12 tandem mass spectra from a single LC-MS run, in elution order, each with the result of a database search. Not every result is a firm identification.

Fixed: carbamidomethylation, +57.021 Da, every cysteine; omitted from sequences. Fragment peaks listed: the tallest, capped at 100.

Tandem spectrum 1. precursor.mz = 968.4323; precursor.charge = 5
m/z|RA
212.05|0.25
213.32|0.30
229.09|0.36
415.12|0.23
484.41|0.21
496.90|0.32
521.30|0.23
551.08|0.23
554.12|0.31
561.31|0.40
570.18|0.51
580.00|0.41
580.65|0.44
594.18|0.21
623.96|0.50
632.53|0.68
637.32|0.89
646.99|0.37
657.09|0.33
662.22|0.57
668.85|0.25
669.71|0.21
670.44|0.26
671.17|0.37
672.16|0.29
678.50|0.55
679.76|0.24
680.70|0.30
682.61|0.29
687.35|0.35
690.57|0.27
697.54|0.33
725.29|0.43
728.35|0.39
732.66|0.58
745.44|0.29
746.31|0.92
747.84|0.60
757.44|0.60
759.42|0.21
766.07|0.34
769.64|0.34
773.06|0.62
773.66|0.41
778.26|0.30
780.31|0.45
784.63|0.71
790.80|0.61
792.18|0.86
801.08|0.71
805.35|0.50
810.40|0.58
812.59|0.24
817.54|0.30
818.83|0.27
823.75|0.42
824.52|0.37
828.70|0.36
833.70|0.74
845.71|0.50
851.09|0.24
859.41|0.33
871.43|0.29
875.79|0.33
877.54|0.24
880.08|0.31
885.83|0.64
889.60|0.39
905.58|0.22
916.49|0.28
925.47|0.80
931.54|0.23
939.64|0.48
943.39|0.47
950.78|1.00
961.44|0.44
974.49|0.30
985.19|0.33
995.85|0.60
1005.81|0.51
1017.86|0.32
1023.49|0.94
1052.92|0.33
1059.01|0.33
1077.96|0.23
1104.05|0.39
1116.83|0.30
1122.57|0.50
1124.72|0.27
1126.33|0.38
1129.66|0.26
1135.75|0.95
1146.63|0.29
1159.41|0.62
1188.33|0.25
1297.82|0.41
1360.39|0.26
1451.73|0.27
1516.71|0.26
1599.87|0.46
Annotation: no assignments
Candidate sequences: none found

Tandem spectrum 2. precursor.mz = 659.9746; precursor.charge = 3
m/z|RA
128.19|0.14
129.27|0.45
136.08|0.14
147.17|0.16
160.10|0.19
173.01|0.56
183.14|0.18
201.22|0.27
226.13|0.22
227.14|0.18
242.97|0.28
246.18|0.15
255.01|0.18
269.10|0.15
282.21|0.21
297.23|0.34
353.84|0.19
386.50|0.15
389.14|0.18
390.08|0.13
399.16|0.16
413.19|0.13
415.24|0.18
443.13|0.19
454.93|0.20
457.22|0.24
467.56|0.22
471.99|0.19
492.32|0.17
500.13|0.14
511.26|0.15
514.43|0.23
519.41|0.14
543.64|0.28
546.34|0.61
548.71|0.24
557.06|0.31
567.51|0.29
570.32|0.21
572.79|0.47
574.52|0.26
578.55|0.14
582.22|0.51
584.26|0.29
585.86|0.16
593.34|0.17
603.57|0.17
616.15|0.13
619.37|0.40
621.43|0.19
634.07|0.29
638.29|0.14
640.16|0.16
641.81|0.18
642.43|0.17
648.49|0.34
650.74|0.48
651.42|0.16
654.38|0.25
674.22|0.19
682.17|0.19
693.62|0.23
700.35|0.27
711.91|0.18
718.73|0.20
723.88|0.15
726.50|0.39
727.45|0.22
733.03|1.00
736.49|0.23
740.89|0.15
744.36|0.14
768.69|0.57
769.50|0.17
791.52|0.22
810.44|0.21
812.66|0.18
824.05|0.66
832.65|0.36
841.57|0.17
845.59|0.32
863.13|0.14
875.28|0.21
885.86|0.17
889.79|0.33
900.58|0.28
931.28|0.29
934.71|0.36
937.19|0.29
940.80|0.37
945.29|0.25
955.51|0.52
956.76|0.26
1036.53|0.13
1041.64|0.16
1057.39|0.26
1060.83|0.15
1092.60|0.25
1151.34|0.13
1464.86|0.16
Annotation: no assignments
Candidate sequences: unidentified

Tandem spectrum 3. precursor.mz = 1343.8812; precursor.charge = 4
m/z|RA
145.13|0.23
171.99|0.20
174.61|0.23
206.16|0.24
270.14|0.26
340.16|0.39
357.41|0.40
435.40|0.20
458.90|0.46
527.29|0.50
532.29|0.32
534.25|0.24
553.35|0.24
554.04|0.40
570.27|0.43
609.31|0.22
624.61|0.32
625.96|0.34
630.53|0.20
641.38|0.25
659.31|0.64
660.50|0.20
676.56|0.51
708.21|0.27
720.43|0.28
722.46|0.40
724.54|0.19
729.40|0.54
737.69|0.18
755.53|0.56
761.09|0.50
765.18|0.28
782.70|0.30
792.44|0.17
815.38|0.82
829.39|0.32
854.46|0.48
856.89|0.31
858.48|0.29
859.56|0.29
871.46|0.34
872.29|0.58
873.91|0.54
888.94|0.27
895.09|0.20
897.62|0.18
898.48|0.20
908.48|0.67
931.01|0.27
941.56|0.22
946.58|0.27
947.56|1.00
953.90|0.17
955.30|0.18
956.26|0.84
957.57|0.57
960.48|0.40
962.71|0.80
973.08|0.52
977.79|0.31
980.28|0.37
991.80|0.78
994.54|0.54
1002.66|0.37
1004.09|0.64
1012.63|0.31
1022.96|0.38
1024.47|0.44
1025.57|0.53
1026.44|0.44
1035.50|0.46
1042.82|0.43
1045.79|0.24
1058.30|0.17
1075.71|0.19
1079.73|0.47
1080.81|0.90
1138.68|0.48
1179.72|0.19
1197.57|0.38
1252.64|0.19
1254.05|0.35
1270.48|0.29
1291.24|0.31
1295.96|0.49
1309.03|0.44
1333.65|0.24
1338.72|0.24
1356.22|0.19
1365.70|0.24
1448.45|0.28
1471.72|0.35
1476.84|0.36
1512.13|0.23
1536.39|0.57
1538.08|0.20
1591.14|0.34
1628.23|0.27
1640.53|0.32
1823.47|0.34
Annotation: no assignments
Candidate sequences: no confident match

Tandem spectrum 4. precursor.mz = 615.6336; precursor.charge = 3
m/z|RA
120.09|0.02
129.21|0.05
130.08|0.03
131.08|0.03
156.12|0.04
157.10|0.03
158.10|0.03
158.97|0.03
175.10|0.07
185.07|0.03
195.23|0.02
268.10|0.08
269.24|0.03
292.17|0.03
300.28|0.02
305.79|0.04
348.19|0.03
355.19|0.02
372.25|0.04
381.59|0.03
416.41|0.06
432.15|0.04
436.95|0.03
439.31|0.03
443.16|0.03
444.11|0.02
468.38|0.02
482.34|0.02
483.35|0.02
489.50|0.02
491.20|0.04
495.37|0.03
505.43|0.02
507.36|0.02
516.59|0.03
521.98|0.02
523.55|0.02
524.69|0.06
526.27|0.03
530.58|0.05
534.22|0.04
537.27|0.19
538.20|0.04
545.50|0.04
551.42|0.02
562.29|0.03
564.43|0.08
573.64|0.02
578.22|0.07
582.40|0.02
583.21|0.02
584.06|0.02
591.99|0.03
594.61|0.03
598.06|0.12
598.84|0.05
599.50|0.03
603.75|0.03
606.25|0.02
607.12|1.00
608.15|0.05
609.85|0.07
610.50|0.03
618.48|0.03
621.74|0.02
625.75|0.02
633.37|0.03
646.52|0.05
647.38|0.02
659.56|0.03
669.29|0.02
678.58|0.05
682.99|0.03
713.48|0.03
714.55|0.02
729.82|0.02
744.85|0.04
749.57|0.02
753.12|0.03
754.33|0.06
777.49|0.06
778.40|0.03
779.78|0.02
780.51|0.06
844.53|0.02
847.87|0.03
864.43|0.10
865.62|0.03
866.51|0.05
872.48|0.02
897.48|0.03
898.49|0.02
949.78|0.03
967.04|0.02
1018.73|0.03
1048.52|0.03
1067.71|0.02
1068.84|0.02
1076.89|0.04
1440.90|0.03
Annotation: no assignments
Candidate sequences: no reliable match

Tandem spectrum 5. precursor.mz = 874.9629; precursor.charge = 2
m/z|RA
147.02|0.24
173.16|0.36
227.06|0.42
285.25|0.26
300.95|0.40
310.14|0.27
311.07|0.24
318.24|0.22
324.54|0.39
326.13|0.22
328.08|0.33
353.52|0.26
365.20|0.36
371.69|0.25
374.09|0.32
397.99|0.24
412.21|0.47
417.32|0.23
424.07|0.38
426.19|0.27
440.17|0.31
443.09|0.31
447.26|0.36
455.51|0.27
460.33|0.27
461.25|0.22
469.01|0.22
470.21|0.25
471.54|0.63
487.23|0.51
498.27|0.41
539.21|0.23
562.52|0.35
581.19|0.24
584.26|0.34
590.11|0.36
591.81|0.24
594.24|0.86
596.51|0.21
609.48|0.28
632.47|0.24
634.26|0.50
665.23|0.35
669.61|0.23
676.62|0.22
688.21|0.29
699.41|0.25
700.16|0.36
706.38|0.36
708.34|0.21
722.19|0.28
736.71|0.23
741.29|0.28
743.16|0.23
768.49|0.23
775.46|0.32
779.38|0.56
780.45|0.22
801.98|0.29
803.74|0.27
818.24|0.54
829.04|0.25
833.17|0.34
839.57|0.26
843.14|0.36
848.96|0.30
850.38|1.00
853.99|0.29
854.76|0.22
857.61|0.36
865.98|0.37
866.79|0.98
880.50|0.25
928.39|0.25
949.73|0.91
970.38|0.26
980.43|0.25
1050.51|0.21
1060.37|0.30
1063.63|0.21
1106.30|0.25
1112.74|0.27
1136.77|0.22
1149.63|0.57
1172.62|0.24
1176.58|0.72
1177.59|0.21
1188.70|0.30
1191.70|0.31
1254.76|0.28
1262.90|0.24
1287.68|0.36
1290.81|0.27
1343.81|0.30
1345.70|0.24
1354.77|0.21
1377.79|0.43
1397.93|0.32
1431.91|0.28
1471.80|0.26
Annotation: 147.02 = y1; 365.20 = y3; 706.38 = y6; 539.21 = y11++; 1377.79 = y14; 173.16 = b2; 300.95 = b3; 443.09 = b5; 426.19 = b5-NH3; 741.29 = b8-H2O; 865.98 = precursor-H2O++
Candidate sequences:
1) TAQAATQSLGGGLEVAFK (prob. 0.45)

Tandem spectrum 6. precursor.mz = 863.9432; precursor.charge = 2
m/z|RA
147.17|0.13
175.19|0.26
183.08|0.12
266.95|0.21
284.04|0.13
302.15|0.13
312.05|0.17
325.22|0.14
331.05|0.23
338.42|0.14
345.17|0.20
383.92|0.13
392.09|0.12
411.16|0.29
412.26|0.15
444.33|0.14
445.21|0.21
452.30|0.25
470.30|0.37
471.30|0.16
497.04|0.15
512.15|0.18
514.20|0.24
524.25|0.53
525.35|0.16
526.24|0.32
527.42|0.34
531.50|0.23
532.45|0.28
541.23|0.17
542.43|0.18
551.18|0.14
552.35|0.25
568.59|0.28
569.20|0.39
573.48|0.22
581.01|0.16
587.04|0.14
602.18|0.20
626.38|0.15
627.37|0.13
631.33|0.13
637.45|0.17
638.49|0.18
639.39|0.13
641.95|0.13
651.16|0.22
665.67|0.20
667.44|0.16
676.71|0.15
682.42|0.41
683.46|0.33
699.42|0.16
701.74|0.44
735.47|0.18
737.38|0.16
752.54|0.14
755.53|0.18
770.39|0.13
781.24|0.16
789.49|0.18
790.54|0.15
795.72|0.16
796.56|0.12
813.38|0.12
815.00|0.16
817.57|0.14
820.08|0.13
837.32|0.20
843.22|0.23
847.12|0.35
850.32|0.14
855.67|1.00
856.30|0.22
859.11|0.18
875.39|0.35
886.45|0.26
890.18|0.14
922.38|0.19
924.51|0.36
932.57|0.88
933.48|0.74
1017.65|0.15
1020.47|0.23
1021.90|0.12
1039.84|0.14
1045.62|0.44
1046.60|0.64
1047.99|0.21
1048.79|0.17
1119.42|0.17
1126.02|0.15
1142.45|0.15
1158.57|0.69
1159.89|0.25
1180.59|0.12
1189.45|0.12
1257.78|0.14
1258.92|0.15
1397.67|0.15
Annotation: no assignments
Candidate sequences: no reliable match

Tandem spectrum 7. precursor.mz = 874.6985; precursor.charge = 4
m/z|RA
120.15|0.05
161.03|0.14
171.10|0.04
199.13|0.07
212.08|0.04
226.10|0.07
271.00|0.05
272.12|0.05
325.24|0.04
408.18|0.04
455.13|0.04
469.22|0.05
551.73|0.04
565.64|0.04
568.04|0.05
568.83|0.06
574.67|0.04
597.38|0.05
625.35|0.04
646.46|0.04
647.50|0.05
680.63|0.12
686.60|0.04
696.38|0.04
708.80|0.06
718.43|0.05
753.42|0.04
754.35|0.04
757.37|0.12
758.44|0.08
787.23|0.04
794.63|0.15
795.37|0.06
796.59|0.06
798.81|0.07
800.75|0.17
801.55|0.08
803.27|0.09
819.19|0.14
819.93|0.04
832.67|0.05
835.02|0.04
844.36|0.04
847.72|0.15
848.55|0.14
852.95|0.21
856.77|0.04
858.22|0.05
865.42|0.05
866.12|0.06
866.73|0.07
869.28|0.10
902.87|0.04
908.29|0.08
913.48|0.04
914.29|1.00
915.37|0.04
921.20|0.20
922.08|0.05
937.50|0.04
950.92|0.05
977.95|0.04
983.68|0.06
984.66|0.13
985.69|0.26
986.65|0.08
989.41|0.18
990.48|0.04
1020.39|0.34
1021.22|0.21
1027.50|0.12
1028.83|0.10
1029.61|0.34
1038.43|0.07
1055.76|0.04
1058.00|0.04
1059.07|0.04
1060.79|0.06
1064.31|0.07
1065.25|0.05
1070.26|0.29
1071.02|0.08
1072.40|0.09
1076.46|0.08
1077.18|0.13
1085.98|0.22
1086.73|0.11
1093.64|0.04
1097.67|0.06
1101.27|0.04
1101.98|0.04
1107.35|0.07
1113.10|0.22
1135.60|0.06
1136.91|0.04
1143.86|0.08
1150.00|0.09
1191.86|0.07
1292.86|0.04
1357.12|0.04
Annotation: no assignments
Candidate sequences: unknown

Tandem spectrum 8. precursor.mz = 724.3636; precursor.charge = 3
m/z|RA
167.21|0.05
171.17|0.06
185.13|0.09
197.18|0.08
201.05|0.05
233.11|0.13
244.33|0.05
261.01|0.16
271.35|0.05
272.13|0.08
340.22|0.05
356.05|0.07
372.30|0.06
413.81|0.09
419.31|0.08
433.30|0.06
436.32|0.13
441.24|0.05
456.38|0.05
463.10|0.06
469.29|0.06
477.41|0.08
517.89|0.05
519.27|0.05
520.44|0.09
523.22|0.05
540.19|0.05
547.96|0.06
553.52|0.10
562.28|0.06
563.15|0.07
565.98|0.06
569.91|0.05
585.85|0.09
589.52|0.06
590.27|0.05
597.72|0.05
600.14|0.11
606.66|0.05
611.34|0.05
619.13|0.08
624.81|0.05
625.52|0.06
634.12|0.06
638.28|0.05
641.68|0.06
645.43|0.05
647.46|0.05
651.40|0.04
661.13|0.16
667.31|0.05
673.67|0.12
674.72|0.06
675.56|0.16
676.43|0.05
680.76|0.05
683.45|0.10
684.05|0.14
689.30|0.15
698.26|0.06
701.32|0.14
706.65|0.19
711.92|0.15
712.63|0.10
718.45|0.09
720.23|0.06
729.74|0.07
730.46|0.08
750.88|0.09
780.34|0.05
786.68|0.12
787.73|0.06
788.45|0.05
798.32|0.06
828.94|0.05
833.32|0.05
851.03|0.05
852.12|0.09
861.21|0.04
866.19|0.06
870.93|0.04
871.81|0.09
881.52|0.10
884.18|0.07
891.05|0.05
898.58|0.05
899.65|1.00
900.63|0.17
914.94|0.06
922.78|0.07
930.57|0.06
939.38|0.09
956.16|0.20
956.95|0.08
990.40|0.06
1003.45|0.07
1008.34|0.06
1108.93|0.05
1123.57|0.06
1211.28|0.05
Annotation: 562.28 = y5; 675.56 = y6; 436.32 = y8++; 750.88 = y13++; 786.68 = y14++; 851.03 = y15++; 899.65 = y16++; 956.16 = y17++; 261.01 = b2; 233.11 = a2; 718.45 = precursor-H2O+++; 676.43 = y6 isotope
Candidate sequences:
1) EMLPEAWRGETPVLCVAGR (prob. 0.90)

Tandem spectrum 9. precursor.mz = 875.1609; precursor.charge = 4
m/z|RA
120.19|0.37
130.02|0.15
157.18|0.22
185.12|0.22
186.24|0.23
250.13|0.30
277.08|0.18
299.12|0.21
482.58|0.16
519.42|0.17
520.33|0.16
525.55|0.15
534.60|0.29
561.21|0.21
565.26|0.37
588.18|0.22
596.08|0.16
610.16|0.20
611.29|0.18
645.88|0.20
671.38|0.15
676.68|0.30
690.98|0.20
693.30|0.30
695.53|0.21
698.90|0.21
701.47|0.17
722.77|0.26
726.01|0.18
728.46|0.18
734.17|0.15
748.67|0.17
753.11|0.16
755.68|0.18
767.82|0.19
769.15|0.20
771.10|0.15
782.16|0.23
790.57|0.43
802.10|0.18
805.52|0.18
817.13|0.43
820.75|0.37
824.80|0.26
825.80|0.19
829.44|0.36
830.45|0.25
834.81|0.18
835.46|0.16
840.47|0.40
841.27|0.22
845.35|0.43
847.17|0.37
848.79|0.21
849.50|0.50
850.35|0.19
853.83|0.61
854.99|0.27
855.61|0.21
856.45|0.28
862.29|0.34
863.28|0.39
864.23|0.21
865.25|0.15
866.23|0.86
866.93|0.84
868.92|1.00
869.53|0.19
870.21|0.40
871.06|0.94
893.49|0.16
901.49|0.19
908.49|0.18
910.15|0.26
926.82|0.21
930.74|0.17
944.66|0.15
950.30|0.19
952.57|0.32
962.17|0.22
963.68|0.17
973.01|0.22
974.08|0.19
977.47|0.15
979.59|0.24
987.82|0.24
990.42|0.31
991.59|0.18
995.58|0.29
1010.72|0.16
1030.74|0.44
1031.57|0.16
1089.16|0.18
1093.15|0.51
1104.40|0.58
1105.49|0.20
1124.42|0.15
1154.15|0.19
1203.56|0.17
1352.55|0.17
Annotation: no assignments
Candidate sequences: no reliable match

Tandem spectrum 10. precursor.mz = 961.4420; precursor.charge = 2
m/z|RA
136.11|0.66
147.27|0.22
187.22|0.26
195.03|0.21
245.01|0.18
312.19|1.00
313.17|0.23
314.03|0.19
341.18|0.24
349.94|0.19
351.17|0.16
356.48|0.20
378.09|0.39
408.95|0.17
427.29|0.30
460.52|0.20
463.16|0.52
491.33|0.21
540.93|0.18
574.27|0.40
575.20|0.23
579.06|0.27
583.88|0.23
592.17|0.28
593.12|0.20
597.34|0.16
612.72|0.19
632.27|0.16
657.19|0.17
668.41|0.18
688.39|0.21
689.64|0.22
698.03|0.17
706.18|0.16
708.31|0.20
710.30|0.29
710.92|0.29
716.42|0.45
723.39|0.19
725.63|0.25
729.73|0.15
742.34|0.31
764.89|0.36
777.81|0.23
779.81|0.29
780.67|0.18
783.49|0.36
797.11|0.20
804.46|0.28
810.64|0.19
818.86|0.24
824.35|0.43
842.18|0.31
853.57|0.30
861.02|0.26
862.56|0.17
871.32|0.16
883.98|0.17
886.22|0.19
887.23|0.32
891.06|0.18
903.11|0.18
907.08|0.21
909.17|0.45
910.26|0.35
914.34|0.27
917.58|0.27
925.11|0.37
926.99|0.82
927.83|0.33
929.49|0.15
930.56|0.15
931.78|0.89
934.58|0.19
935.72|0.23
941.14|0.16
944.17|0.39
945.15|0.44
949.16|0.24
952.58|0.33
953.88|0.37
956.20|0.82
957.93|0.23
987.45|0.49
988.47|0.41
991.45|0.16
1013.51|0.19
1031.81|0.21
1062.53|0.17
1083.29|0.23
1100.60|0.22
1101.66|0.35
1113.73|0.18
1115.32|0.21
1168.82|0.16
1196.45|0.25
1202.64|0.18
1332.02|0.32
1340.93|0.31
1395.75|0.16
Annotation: no assignments
Candidate sequences: not identified

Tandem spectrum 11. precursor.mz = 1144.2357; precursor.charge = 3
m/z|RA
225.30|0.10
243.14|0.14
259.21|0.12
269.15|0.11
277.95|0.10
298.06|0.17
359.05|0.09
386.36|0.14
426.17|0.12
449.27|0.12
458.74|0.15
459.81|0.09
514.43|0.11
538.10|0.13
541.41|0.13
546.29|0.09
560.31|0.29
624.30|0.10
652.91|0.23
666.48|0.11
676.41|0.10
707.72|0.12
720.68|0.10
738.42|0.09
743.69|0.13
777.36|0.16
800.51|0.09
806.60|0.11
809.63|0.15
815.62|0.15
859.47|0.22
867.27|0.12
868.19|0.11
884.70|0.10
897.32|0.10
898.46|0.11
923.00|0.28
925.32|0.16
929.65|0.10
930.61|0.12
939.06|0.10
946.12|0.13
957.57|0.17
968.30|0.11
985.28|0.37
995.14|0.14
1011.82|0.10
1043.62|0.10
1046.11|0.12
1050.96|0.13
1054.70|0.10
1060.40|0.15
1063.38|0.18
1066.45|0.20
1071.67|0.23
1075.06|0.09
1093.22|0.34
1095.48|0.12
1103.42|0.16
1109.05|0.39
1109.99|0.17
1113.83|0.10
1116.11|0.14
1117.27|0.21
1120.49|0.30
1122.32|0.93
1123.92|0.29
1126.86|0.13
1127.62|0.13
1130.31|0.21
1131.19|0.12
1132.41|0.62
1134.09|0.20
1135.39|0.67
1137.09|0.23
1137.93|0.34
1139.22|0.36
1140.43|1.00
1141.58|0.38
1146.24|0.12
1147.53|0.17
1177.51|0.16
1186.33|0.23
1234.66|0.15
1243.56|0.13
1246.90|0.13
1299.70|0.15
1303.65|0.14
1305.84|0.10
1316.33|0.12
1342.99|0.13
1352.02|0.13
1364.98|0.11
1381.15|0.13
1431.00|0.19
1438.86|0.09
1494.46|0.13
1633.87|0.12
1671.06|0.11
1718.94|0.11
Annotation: no assignments
Candidate sequences: no confident match

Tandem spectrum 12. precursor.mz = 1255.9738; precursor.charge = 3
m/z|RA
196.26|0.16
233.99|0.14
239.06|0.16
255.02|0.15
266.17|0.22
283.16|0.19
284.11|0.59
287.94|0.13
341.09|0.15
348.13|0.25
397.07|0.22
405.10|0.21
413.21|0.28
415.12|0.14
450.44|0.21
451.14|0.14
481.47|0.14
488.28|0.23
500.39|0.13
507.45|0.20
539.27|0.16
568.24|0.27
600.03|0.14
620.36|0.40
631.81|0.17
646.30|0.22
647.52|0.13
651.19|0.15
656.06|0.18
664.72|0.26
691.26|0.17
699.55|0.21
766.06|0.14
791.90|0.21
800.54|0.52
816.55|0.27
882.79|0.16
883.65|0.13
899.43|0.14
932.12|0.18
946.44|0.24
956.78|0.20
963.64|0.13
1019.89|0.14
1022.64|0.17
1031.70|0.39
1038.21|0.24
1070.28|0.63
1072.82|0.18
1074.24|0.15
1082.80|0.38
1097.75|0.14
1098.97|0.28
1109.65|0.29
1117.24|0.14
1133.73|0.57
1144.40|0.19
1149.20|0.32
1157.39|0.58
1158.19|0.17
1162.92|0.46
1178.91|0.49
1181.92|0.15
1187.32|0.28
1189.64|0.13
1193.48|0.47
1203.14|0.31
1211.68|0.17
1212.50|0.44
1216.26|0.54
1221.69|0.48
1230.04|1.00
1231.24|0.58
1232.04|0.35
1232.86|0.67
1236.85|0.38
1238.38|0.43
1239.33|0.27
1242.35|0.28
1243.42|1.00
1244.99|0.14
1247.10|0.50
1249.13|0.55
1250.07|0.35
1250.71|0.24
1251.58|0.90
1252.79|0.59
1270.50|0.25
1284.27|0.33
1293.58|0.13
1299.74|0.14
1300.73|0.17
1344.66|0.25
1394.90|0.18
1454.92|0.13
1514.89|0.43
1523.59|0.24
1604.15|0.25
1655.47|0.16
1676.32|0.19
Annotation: no assignments
Candidate sequences: no peptide assigned

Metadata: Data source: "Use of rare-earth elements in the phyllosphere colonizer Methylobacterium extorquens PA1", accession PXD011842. Derived from Methylorubrum extorquens PA1. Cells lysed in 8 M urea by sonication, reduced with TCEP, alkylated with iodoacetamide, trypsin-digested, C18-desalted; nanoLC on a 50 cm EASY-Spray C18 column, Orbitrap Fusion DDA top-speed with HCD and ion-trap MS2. Sample conditions: strain: PA1; material: bacterial cells; setting: in planta (Arabidopsis thaliana phyllosphere). Enzyme used for proteolysis: trypsin. For these measurements the instrument was Orbitrap Fusion and fragmentation was done by HCD. MS2 resolution: low (0.5 m/z tolerance).